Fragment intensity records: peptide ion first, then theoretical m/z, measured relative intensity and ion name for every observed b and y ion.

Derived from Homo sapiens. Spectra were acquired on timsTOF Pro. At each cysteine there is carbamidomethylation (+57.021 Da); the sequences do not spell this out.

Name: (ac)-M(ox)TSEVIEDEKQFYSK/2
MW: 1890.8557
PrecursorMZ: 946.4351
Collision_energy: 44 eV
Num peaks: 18
291.101 43 b2+
378.133 21 b3+
397.208 61 y3+
507.176 100 b4+
544.277 65 y4+
606.244 88 b5+
672.335 30 y5+
719.328 69 b6+
800.430 83 y6+
848.371 35 b7+
929.473 49 y7+
1044.500 46 y8+
1092.440 33 b9+
1173.542 53 y9+
1286.626 9 y10+
1348.594 18 b11+
1385.695 35 y11+
1514.737 9 y12+

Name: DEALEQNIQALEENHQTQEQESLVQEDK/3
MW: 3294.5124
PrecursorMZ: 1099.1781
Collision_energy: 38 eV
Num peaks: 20
316.114 74 b3+
429.198 65 b4+
519.241 49 y4+
558.241 55 b5+
618.309 26 y5+
686.299 58 b6+
800.342 26 b7+
1035.964 33 y17++
1041.485 28 b9+
1046.483 53 b18++
1075.527 43 y9+
1092.506 76 y18++
1112.522 54 b10+
1128.025 56 y19++
1175.033 27 b20++
1192.054 62 y20++
1225.606 28 b11+
1248.596 35 y21++
1369.647 78 y23++
1434.168 100 y24++

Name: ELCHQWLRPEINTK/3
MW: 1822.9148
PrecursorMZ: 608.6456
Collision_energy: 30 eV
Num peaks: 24
243.134 41 b2+
248.160 100 y2+
351.195 52 y6++
403.165 26 b3+
429.246 64 y7++
475.287 74 y4+
485.788 82 y8++
562.277 74 b8++
578.827 76 y9++
604.330 70 y5+
642.857 58 y10++
668.282 9 b5+
675.325 50 b10++
701.383 51 y6+
711.386 80 y11++
731.867 42 b11++
791.401 89 y12++
839.412 46 b13++
847.943 94 y13++
857.484 24 y7+
970.568 60 y8+
1123.547 22 b8+
1156.647 11 y9+
1284.706 23 y10+

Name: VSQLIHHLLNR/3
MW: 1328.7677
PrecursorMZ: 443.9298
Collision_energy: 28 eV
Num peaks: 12
289.162 50 y2+
326.698 100 y5++
395.228 27 y6++
402.246 69 y3+
451.770 51 y7++
508.312 63 y8++
515.330 35 y4+
615.857 22 y10++
652.389 49 y5+
789.448 47 y6+
902.532 16 y7+
1015.616 27 y8+

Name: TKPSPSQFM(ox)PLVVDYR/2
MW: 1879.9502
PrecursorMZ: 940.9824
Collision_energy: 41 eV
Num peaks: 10
327.203 82 b3+
338.182 65 y2+
414.235 55 b4+
453.209 14 y3+
552.278 15 y4+
651.346 86 y5+
764.430 35 y6+
861.483 15 y7+
873.446 100 b8+
1020.482 32 b9+

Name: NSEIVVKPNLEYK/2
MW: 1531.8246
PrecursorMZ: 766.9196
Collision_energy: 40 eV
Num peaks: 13
310.176 31 y2+
331.125 100 b3+
439.219 18 y3+
444.209 55 b4+
543.277 33 b5+
552.303 21 y4+
642.346 16 b6+
763.398 58 y6+
891.493 19 y7+
990.562 21 y8+
1089.630 52 y9+
1094.620 18 b10+
1223.663 9 b11+

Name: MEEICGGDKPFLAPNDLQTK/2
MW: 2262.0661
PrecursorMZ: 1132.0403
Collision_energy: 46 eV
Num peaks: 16
248.160 72 y2+
376.219 45 y3+
390.133 100 b3+
489.303 68 y4+
503.217 76 b4+
663.248 83 b5+
777.291 36 b7+
815.426 57 y7+
886.463 23 y8+
892.318 14 b8+
999.547 42 y9+
1020.412 83 b9+
1243.668 50 y11+
1371.763 30 y12+
1377.618 26 b12+
1448.655 75 b13+